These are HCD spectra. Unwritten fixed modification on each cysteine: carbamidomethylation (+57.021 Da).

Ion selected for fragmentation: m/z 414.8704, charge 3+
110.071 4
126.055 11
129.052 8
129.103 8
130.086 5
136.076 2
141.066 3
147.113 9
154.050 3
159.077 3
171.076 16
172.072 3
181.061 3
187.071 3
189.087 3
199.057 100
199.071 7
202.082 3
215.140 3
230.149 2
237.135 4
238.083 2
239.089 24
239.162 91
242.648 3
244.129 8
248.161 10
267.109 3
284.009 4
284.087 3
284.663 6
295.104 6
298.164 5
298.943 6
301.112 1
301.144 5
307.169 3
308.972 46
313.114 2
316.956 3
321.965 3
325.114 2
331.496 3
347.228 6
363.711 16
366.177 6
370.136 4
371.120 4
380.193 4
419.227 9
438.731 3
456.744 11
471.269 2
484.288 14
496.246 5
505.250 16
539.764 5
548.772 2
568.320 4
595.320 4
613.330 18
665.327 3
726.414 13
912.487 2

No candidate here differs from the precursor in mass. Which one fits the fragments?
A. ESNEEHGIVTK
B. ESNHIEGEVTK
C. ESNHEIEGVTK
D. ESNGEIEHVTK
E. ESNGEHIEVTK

D = ESNGEIEHVTK. Matched ions (b and y): 5 for A, 5 for B, 5 for C, 11 for D and 7 for E.

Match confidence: confident
Assignments: 110.071: immonium H, 129.103: y1-H2O, 130.086: y1-NH3, 147.113: y1, 189.087: a2, 199.071: b2-H2O, 230.149: y2-H2O, 242.648: y4++, 248.161: y2, 298.164: y5-H2O++, 301.112: int NGE, 307.169: y5++, 313.114: b3-H2O, 347.228: y3, 363.711: y6++, 366.177: int EHV, 370.136: b4-H2O, 371.120: b4-NH3, 380.193: int IEH, 419.227: y7-H2O++, 456.744: y8++, 484.288: y4, 505.250: y9-NH3++, 548.772: y10-NH3++, 595.320: y5-H2O, 613.330: y5, 726.414: y6, 912.487: y8